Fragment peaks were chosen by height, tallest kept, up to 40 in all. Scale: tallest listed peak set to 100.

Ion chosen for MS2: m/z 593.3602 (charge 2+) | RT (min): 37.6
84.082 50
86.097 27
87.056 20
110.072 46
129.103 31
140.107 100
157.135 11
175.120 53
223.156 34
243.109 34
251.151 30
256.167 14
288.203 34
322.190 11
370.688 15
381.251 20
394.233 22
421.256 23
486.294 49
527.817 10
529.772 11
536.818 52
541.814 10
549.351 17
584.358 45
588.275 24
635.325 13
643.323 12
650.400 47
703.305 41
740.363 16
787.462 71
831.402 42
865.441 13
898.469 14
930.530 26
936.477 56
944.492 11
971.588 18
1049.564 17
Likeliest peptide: LTK(+56.03)HTKFVR
Certainty: 90%
Precursor mass error: +2.4 ppm; Share of listed intensity explained: 47%; Bond coverage: 7 of 8; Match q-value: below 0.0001; Measured neutral mass: 1184.706 Da; Order taken from the database: F7-V8
Assignments:
84.082 50 immonium K-17
86.097 27 immonium L/I
87.056 20 unknown
110.072 46 immonium H
129.103 31 unknown
140.107 100 unknown
157.135 11 unknown
175.120 53 y1
223.156 34 unknown
243.109 34 unknown
251.151 30 unknown
256.167 14 unknown
288.203 34 unknown
322.190 11 internal K(+56.03)H
370.688 15 unknown
381.251 20 b3-18
394.233 22 y6^2
421.256 23 y3
486.294 49 y7^2
527.817 10 y8-18^2
529.772 11 unknown
536.818 52 y8^2
541.814 10 unknown
549.351 17 y4
584.358 45 precursor-18^2
588.275 24 unknown
635.325 13 unknown
643.323 12 unknown
650.400 47 y5
703.305 41 unknown
740.363 16 unknown
787.462 71 y6
831.402 42 unknown
865.441 13 unknown
898.469 14 unknown
930.530 26 unknown
936.477 56 unknown
944.492 11 unknown
971.588 18 y7
1049.564 17 unknown

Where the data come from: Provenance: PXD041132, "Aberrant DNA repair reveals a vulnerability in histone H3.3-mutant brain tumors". The origin of the sample is Homo sapiens. Conditions of this sample: strain: U2OS; material: cells (histone gel bands from total extract). The proteins underwent trypsin digestion. How were the spectra acquired? On Q Exactive HF, using HCD.